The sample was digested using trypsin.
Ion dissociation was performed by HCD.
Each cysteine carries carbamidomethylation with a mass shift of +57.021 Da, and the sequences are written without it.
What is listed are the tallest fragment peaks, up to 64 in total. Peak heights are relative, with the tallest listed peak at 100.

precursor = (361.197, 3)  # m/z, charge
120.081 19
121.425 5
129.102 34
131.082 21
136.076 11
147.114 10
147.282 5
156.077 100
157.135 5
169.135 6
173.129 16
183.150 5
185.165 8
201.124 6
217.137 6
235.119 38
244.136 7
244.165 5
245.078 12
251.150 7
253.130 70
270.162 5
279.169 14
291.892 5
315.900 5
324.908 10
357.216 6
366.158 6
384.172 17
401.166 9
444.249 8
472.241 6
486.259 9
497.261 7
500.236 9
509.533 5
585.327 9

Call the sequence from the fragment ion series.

Precursor m/z = 361.197, charge = 3+, neutral mass = 1080.569 Da.

For the y series, read from the C-terminus and start from water plus a proton (19.018):
y1 156.077: +137.059 = H
y2 253.130: +97.053 = P
y3 384.172: +131.042 = M
y4 497.261: +113.089 = L/I
The whole peptide (MH+) lies 584.32 above the last y ion, matching an unread stretch

With a proton (1.007) as the starting point, the b ladder from the N-terminus reads:
b(n) 357.216: +356.209 = an unread stretch
b(n) 486.259: +129.043 = E
b(n) 585.327: +99.068 = V

Putting the steps together: [356.209]EVLMPH. This is not a full sequence. L = Leu or Ile.

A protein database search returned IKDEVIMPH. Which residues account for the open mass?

- IKD: calculated 356.206, observed 356.209
Whole peptide: calculated 1080.564 Da, measured 1080.569.

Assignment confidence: 99%
Peak annotations: 156.077 y1+ +H, 253.130 y2+ +P, 384.172 y3+ +M, 497.261 y4+ +I, 357.216 b3+ +IKD, 486.259 b4+ +E, 585.327 b5+ +V, 235.119 b4-NH3++, 245.078 int DE, 472.241 int KDEV